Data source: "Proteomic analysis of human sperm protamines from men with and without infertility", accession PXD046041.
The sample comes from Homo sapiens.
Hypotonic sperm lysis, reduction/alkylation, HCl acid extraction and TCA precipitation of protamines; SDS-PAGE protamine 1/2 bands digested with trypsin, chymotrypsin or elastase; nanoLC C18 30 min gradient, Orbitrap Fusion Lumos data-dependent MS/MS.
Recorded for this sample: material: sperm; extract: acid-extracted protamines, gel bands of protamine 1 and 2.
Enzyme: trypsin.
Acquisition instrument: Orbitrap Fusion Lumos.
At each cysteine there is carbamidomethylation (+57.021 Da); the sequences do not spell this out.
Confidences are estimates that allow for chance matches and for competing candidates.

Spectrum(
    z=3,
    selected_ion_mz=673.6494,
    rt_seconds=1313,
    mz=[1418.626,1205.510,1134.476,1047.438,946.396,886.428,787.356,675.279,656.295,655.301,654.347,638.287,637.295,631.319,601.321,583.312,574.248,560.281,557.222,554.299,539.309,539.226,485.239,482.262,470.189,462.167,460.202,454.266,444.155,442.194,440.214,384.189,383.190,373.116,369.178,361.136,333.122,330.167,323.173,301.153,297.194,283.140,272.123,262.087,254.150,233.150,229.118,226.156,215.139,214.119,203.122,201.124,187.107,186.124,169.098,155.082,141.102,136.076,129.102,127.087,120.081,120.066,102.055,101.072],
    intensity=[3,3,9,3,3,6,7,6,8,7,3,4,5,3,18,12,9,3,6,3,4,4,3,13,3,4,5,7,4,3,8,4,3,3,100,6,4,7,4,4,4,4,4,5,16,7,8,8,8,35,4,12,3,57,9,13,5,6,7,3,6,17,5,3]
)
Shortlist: {"NVSTGDVNVEM[Oxidation]NAAPGVDLT": "very likely"}
Mods: oxidation on M11 | Chemical formula: C82H135N23O34S | Monoisotopic mass: 2017.9262 Da | Precursor error: +0.1 ppm | Cleavages seen: 8 of 19 | Protein's organism: Homo sapiens | Neutral mass: 2017.926 Da | Specificity: one end was not made by the enzyme | Order taken from the database: N1-V2, T4-D6, V7-N8, E10-A14, P15-D18
Interpreted peaks: {"369.178": "internal PGVD", "186.124": "a2", "214.119": "b2", "601.321": "y6", "120.066": "y1", "254.150": "internal PGV", "482.262": "internal PGVDL", "155.082": "internal PG", "201.124": "internal VE-CO", "583.312": "y6-H2O", "574.248": "b6", "169.098": "internal AP", "215.139": "y2-H2O", "656.295": "b7-NH3", "229.118": "internal VE", "233.150": "y2", "330.167": "y3-H2O", "655.301": "b7-H2O", "787.356": "b8", "886.428": "b9", "361.136": "internal STGD", "557.222": "b6-NH3", "102.055": "y1-H2O", "141.102": "internal AP-CO", "262.087": "internal M[Oxidation]N", "301.153": "b3", "333.122": "internal M[Oxidation]NA", "384.189": "b4-H2O", "462.167": "internal EM[Oxidation]NA", "283.140": "b3-H2O", "272.123": "internal GDV", "127.087": "internal PG-CO", "442.194": "b5-NH3", "654.347": "y7-H2O", "1418.626": "b14", "187.107": "internal VS"}